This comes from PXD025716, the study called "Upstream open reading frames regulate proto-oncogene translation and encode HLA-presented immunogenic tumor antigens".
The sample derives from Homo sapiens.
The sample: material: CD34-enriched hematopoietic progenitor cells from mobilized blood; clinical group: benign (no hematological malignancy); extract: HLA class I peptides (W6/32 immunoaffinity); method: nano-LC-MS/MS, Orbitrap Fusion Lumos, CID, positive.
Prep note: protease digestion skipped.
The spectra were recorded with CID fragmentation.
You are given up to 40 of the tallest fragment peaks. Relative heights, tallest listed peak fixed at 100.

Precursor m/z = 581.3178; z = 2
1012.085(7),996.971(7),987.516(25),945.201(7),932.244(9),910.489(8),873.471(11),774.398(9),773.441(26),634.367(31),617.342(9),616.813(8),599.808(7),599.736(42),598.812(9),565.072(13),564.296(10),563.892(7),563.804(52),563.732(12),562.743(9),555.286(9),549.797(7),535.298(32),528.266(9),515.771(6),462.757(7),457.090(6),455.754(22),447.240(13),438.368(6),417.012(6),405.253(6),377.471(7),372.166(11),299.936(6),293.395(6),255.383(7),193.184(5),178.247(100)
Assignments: y4 at 535.298; y5 +V at 634.367; b3 +AYH at 372.166; b4 +R at 528.266; b6 +VF at 774.398; b7 +V at 873.471; b8 +N at 987.516; y5-17 at 617.342; y6-17 at 773.441; y7-17 at 910.489; y7-17^2 at 455.754
Best hit: AYHRVFVNR
Confidence in the match: high, 99%
Modified residues: none
Chemical formula: C53H80N18O12
Calculated mass: 1160.6203 Da
From protein: Cytosolic purine 5'-nucleotidase (NT5C2, P49902)
Residues whose order the peaks leave open: A1-H3